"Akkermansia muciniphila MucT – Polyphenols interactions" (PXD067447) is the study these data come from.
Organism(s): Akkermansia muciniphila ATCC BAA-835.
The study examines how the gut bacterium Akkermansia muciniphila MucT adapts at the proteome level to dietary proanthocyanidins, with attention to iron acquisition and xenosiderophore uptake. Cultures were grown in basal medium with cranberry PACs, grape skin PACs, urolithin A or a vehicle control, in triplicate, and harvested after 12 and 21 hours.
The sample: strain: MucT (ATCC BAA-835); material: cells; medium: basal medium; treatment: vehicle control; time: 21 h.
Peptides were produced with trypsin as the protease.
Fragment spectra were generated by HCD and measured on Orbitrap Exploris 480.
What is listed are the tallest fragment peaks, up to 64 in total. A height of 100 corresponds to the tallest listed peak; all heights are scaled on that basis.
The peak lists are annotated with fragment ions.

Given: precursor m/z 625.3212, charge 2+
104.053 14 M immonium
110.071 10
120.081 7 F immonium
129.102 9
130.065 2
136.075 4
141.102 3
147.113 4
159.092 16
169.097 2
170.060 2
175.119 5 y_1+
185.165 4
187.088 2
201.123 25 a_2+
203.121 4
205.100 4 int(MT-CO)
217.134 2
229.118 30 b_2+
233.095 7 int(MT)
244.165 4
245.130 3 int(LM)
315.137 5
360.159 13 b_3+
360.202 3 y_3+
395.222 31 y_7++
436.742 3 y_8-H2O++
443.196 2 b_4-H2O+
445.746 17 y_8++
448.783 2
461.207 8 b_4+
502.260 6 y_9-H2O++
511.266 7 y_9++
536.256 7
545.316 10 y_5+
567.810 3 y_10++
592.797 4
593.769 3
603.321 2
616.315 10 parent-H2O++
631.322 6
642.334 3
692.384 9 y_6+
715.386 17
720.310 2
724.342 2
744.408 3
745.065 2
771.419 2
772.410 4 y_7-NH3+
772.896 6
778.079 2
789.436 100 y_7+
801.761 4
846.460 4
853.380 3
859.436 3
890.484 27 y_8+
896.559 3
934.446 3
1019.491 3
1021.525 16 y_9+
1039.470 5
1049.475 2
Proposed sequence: DLMTPFGKGQR
Confidence in the match: confident
Not ruled out: none
Matched intensity: 68% | From protein: Transcription termination factor Rho (rho, B2UR37) | Residues: 220-230 | Species: Akkermansia muciniphila | Residues whose order the peaks leave open: G7-K8, G9-Q10